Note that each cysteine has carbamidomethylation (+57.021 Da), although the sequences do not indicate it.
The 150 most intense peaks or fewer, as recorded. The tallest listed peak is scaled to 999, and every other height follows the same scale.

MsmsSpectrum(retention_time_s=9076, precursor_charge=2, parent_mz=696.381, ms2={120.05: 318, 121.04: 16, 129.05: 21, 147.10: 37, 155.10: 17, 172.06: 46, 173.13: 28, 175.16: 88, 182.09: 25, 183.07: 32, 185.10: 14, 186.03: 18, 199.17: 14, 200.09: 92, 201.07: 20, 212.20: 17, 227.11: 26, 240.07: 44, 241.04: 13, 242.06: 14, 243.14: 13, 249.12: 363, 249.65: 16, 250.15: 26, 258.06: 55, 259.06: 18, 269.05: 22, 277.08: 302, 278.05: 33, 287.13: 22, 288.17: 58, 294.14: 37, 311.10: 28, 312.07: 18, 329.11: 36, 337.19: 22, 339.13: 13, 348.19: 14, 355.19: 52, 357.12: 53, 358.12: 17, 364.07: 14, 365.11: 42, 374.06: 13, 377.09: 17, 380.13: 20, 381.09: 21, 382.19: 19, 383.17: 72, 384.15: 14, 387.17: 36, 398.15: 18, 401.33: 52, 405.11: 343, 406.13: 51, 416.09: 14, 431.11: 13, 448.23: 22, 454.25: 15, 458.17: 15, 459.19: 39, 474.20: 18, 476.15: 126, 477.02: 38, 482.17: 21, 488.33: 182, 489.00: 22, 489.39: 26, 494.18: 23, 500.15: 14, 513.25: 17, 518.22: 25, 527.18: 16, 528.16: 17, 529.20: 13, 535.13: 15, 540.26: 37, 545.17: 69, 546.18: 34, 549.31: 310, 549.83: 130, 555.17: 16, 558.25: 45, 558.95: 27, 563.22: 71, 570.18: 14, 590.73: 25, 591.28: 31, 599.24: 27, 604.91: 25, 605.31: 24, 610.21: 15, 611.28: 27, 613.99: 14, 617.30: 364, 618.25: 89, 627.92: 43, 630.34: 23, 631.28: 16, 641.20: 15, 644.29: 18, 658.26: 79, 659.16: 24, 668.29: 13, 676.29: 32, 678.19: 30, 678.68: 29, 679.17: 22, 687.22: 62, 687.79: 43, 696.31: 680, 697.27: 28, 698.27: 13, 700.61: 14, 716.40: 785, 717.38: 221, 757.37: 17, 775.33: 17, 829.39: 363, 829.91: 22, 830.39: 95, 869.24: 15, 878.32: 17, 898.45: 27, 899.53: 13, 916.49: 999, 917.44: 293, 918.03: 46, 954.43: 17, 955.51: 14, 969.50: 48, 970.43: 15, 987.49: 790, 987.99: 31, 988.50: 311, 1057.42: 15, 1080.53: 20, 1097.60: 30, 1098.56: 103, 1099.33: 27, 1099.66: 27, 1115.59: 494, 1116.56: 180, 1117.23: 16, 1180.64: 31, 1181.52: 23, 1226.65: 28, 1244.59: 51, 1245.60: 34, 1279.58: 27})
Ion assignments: 175.16 -> y1+; 249.12 -> a2+; 277.08 -> b2+; 288.17 -> y2+; 387.17 -> b3-H2O+; 401.33 -> y3+; 405.11 -> b3+; 406.13 -> b3+ iso1; 448.23 -> a4+; 459.19 -> b4-NH3+; 476.15 -> b4+; 477.02 -> b4+ iso1; 488.33 -> y4+; 545.17 -> b5-H2O+; 549.31 -> y10-H2O++; 563.22 -> b5+; 617.30 -> y5+; 618.25 -> y5+ iso1; 658.26 -> b6-H2O+; 659.16 -> b6-H2O+ iso1; 676.29 -> b6+; 716.40 -> y6+; 717.38 -> y6+ iso1; 829.39 -> y7+; 898.45 -> y8-H2O+; 899.53 -> y8-H2O+ iso1; 916.49 -> y8+; 917.44 -> y8+ iso1; 969.50 -> y9-H2O+; 970.43 -> y9-H2O+ iso1; 987.49 -> y9+; 1097.60 -> y10-H2O+; 1098.56 -> y10-NH3+; 1115.59 -> y10+; 1116.56 -> y10+ iso1; 1226.65 -> y11-H2O+; 1244.59 -> y11+; 1245.60 -> y11+ iso1
Best candidate: FEQASIVESLLR [almost certain]
Matched intensity: 63%
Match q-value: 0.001
Protein match: Mesoderm-specific transcript protein (Mest, Q07646)
Location: 121-132

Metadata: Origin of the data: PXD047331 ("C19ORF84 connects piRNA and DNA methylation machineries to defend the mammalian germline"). Species of origin: Mus musculus. The protease used was trypsin. Data were collected with HCD fragmentation on Orbitrap Fusion Lumos. Fragments were measured at unit resolution, so match them within 0.5 m/z.